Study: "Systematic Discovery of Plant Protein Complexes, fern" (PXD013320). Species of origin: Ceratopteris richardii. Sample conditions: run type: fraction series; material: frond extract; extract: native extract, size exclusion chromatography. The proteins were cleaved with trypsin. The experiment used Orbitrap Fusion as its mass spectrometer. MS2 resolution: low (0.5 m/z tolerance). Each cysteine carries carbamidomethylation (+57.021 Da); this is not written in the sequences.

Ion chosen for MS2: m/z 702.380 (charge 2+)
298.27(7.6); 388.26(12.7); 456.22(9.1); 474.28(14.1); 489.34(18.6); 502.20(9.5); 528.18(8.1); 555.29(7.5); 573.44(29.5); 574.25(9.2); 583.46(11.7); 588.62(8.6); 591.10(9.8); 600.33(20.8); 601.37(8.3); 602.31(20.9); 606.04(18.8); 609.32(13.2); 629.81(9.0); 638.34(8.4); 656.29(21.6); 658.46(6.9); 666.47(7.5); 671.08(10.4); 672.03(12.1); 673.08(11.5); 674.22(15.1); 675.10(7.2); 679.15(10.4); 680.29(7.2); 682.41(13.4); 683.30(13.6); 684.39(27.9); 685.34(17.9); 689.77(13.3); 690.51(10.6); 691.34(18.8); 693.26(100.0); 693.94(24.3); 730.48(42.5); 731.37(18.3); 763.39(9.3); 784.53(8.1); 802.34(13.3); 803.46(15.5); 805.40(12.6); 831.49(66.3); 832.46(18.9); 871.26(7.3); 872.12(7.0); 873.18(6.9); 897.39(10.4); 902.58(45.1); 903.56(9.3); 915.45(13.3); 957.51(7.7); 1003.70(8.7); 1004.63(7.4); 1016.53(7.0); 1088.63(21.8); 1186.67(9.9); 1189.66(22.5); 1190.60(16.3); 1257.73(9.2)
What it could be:
- VSEWATGALTGLAK [99%]
PTMs: none | Molecular formula: C63H102N16O20 | Intensity explained: 54% | Backbone bonds with an ion: 10 of 13 | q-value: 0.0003 | Protein match: 3-hydroxyisobutyryl-CoA hydrolase (KP509_05G060800, A0A8T2UTW4) | Precursor neutral mass: 1402.745 Da | Residues the ladder does not order: V1-S2, G7-A8, G11-L12
What each peak is: y4 (388.26) | y5 (489.34) | y6 (602.31) | y8 (730.48) | y9 (831.49) | y10 (902.58) | y11 (1088.63) | y12²⁺ (609.32) | b4 (502.20) | b5 (573.44) | b6 (674.22) | b8 (802.34) | b9 (915.45) | b10 (1016.53) | b12 (1186.67) | b13 (1257.73) | b3-H2O (298.27) | b5-H2O (555.29) | b6-H2O (656.29) | b9-H2O (897.39) | a4 (474.28) | parent-H2O²⁺ (693.26) | b5+i (574.25) | b6+i (675.10) | y9+i (832.46) | y10+i (903.56)